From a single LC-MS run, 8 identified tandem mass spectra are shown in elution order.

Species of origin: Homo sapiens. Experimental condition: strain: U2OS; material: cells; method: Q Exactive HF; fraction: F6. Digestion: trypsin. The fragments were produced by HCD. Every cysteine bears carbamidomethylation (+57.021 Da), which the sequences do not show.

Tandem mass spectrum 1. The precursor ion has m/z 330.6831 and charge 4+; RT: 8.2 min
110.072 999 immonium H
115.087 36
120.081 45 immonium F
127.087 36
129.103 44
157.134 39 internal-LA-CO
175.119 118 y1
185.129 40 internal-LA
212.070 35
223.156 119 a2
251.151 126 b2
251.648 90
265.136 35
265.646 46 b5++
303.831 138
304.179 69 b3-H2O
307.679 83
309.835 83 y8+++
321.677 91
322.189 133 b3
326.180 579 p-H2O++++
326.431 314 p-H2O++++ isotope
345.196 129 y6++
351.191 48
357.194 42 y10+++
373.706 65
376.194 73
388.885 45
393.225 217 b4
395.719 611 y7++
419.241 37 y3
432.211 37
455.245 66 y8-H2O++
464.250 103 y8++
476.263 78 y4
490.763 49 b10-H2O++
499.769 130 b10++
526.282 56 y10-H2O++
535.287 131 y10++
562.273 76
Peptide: HLAAHTGRGPFR
Match probability: 99%
Precursor error: +2.0 ppm

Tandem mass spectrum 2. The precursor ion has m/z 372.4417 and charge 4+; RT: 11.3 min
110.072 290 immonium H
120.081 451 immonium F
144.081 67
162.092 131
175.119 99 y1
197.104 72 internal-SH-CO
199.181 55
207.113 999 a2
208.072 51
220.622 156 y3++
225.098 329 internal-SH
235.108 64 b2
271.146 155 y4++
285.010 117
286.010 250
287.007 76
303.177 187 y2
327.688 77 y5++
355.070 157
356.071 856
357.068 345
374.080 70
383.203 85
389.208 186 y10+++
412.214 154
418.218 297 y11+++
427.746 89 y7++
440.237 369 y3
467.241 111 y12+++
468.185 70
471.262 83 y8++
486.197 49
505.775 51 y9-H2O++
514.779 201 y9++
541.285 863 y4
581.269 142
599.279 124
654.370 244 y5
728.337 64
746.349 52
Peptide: SFSHSSSLITHQR
Match probability: 99%
Precursor error: +3.5 ppm

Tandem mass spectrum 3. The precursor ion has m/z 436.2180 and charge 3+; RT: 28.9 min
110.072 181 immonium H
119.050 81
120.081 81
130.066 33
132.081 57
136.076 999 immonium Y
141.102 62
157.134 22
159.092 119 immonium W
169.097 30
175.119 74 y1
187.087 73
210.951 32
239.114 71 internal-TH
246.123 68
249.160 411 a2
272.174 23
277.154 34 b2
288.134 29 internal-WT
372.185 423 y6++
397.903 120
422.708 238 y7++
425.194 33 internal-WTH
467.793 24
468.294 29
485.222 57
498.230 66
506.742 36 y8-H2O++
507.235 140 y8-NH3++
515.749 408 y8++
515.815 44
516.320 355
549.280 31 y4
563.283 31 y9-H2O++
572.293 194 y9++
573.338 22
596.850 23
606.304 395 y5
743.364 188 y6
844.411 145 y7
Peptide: YLWTHGITCR
Match probability: 99%
Precursor error: +2.6 ppm

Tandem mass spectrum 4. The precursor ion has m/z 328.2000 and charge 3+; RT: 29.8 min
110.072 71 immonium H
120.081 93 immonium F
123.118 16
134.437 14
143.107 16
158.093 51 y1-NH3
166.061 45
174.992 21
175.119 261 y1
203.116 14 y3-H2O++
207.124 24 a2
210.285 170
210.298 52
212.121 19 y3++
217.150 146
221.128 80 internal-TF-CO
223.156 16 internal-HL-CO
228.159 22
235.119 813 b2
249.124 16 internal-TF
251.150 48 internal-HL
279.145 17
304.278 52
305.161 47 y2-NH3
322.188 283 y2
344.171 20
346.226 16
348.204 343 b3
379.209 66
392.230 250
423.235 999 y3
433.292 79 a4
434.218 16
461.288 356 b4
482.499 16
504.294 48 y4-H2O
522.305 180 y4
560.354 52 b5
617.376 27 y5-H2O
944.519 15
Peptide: PHLLVTFR
Match probability: 99%
Precursor error: +2.2 ppm

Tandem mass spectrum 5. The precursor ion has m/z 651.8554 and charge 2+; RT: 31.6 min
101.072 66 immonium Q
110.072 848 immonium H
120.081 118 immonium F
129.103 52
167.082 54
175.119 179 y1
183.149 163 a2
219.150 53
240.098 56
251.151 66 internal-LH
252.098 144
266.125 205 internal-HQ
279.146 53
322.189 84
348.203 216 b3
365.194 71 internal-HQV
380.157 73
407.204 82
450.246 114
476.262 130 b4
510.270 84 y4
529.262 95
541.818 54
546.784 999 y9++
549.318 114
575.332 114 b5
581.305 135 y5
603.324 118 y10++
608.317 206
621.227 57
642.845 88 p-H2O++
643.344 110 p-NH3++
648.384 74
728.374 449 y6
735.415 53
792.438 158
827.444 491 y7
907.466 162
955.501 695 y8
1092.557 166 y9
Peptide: PLHQVFASFTR
Match probability: 99%
Precursor error: +6.3 ppm

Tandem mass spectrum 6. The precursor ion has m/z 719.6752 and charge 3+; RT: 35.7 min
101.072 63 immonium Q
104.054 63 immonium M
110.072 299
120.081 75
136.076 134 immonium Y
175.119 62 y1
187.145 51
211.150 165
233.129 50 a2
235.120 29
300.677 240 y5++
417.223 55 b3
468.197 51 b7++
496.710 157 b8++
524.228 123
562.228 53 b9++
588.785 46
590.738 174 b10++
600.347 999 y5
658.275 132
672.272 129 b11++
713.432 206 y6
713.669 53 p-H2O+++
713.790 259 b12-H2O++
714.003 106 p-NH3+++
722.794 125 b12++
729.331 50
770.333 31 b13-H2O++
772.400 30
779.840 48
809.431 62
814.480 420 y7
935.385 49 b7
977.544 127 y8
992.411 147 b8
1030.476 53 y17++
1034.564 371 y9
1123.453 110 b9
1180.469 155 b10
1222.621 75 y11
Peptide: PYRCPTCGMGYTLPQSLR
Match probability: 99%
Precursor error: +3.4 ppm

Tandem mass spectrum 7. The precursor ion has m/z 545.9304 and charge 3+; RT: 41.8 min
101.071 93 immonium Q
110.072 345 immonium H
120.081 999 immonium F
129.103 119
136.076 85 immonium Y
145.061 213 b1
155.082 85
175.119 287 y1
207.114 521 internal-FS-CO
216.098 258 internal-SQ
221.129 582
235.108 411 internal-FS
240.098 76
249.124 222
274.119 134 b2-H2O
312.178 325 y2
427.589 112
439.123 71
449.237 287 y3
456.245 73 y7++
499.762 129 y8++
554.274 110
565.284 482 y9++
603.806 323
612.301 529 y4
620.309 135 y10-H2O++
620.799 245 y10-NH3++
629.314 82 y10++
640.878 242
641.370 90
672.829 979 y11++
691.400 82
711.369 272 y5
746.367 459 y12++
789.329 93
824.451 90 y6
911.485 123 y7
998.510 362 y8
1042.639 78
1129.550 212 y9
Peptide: (carb)-TFSQMSSLVYHHR
Match probability: 99%
Precursor error: +4.3 ppm

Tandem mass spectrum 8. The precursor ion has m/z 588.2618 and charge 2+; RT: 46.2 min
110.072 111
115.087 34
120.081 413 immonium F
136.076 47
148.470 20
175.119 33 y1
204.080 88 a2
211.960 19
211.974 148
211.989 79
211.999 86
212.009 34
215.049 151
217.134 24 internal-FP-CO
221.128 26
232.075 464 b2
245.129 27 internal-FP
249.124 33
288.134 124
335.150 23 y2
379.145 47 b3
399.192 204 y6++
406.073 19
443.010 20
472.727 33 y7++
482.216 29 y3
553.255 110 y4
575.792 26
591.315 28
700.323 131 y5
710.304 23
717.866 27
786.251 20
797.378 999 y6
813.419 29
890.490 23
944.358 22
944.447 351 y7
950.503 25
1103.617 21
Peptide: ACFPFAFCR
Match probability: 99%
Precursor error: +3.3 ppm